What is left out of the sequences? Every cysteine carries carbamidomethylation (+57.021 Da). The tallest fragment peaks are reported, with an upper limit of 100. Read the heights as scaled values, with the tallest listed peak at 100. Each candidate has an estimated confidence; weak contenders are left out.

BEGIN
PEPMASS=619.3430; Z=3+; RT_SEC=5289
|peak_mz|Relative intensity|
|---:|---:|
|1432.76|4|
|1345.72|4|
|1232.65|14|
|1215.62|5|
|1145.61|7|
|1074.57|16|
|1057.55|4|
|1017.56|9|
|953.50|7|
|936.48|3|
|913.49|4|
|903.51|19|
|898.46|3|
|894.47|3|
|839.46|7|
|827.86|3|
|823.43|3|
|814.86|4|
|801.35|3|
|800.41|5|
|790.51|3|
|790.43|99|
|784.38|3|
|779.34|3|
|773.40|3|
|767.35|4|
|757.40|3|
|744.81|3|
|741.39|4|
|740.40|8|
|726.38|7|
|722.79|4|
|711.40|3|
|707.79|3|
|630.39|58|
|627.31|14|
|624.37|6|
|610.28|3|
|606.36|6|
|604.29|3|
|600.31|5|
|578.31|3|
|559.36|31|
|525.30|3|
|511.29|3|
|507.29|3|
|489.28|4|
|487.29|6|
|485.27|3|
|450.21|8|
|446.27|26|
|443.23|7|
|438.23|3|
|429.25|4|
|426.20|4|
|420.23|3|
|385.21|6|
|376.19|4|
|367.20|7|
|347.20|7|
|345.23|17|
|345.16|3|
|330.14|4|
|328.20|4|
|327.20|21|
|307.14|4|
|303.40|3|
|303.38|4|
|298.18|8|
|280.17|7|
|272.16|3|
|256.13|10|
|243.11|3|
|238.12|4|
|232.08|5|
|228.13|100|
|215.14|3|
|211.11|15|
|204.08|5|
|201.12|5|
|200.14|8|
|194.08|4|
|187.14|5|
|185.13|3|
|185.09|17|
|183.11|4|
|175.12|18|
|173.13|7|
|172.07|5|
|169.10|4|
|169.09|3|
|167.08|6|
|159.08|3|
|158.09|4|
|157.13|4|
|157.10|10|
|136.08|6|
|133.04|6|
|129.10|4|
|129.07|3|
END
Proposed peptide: VQVPSISAGNICALTGLR
Confidence: almost certain
Other possibilities: none found
PTMs: only the fixed ones
Order not fixed by the main ion series: V1-Q2, G16-L17
Interpreted peaks: {"y1": 175.12, "y3": 345.23, "y4": 446.27, "y5": 559.36, "y6": 630.39, "y7": 790.43, "y8": 903.51, "y9": 1017.56, "y10": 1074.57, "y11": 1145.61, "y12": 1232.65, "y13": 1345.72, "y14": 1432.76, "b2": 228.13, "b3": 327.20, "b5": 511.29, "b6": 624.37, "b7": 711.40, "b9": 839.46, "b10": 953.50, "y1-NH3": 158.09, "y3-NH3": 328.20, "y4-NH3": 429.25, "y7-NH3": 773.40, "y10-NH3": 1057.55, "y12-NH3": 1215.62, "b2-NH3": 211.11, "b6-H2O": 606.36, "b10-NH3": 936.48, "a2": 200.14, "int. AG": 129.07, "int. PS-CO": 157.10, "int. AL-CO": 157.13, "int. SA": 159.08, "int. PS-H2O": 167.08, "int. GN": 172.07, "int. SI-CO": 173.13, "int. SI-H2O": 183.11, "int. PS": 185.09, "int. AL": 185.13, "int. LT-CO": 187.14, "int. SI": 201.12, "int. CA-CO": 204.08, "int. LT": 215.14, "int. CA": 232.08, "int. AGN": 243.11, "int. ISA": 272.16, "int. PSI-H2O": 280.17, "int. PSI": 298.18, "int. SAGN": 330.14, "int. ICA": 345.16, "int. PSIS": 385.21, "Imm-C(cam)": 133.04}

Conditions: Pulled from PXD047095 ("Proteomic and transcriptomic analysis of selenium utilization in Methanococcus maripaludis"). Species: Methanococcus maripaludis. Proteins were subjected to digestion with trypsin. The peptide ions were fragmented by HCD; the mass spectrometer was Q Exactive.